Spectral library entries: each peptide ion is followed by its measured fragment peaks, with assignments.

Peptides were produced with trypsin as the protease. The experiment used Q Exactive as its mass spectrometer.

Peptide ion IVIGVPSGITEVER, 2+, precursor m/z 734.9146
BEGIN PEAKS
86.095 | 9 immonium L/I;
103.055 | 2;
120.076 | 4;
127.082 | 3;
129.099 | 6;
136.073 | 6;
143.116 | 4;
144.010 | 2;
147.076 | 2;
157.167 | 2;
162.083 | 3;
167.087 | 2;
173.052 | 3;
174.091 | 2;
175.115 | 11 y(1);
178.081 | 2;
183.105 | 6;
185.161 | 50 a(2);
187.068 | 4;
187.141 | 4;
201.117 | 2;
204.134 | 2;
213.156 | 58 b(2);
215.131 | 2;
216.095 | 2;
224.099 | 5;
225.154 | 3;
227.103 | 4;
228.126 | 3;
235.074 | 2;
244.091 | 2;
244.120 | 5;
247.153 | 4;
251.098 | 2;
258.176 | 2;
262.127 | 2;
267.203 | 5;
268.121 | 5;
268.161 | 2;
270.176 | 41 int. VIG;
284.187 | 5;
286.119 | 3;
304.159 | 3 y(2);
311.131 | 2;
324.123 | 2;
324.223 | 2;
326.238 | 5 b(3);
327.156 | 3;
327.194 | 4;
338.199 | 2;
355.193 | 5 int. PSGI;
355.262 | 5;
369.140 | 2;
369.246 | 14 int. VIGV;
370.169 | 2;
383.261 | 24 b(4);
396.157 | 2;
403.230 | 3 y(3);
405.179 | 2;
413.224 | 2;
414.187 | 2;
437.309 | 4;
438.228 | 2;
440.718 | 2;
443.177 | 3;
454.010 | 2;
454.333 | 6 a(5);
455.221 | 2;
456.240 | 3 int. PSGIT;
458.195 | 2;
477.226 | 2;
482.331 | 3 b(5);
495.098 | 2;
534.230 | 2;
575.294 | 2;
585.292 | 5;
599.267 | 2;
607.275 | 5;
633.323 | 5 y(5);
638.265 | 2;
641.337 | 4;
648.307 | 2;
658.360 | 2;
666.344 | 2;
732.263 | 2;
740.359 | 3;
746.396 | 3 y(6);
803.417 | 5 y(7);
846.446 | 2;
890.446 | 8 y(8);
941.445 | 2;
970.461 | 4 y(9)-NH3;
986.337 | 2;
987.500 | 100 y(9);
1087.568 | 2;
1143.584 | 13 y(11);
1146.586 | 2;
1214.653 | 2;
1256.667 | 2 y(12);
1257.684 | 2
END PEAKS
Chance of being right: 0.99

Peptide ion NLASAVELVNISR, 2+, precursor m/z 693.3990
BEGIN PEAKS
72.085 | 2;
101.074 | 1;
117.105 | 15;
157.136 | 1;
158.097 | 2 y(1)-NH3;
173.131 | 3;
175.122 | 4 y(1);
183.117 | 4;
185.133 | 1;
185.169 | 1;
187.075 | 3;
187.149 | 2;
194.085 | 8;
196.150 | 2;
197.129 | 3;
200.143 | 7 a(2);
201.128 | 3;
211.112 | 23 b(2)-NH3;
214.159 | 8;
215.117 | 1;
215.143 | 1;
228.139 | 100 b(2);
232.147 | 2;
242.156 | 5;
244.097 | 1;
254.159 | 2;
258.114 | 3;
272.139 | 2;
272.161 | 1 int. LAS;
274.106 | 1;
285.146 | 1;
289.165 | 4;
296.165 | 1;
296.202 | 3;
299.173 | 1 b(3);
300.162 | 4;
313.192 | 4;
324.197 | 3;
327.135 | 2;
341.185 | 1;
341.224 | 22;
343.204 | 1;
345.148 | 1;
357.182 | 2;
359.172 | 3;
367.238 | 2;
369.182 | 4 b(4)-NH3;
371.199 | 2;
376.201 | 15;
387.192 | 2 int. SAVE;
411.194 | 3;
412.266 | 2;
413.208 | 3;
428.220 | 2;
440.219 | 4 b(5)-NH3;
458.234 | 4;
475.267 | 12;
482.229 | 3;
482.258 | 1;
489.280 | 2 y(4);
499.255 | 1;
509.275 | 2;
527.294 | 3;
539.279 | 1 b(6)-NH3;
551.249 | 1;
553.302 | 3;
557.299 | 1;
571.322 | 4 y(5)-NH3;
588.354 | 20 y(5);
602.374 | 2;
667.348 | 2 b(7)-H2O;
682.340 | 1;
684.398 | 2 precursor-H2O++;
701.437 | 9 y(6);
788.468 | 20;
829.496 | 1;
859.507 | 15;
956.524 | 1;
957.513 | 1;
974.535 | 24;
1045.570 | 21;
1072.589 | 1;
1158.657 | 20 y(11);
1268.714 | 3;
1269.694 | 1
END PEAKS
Chance of being right: 0.98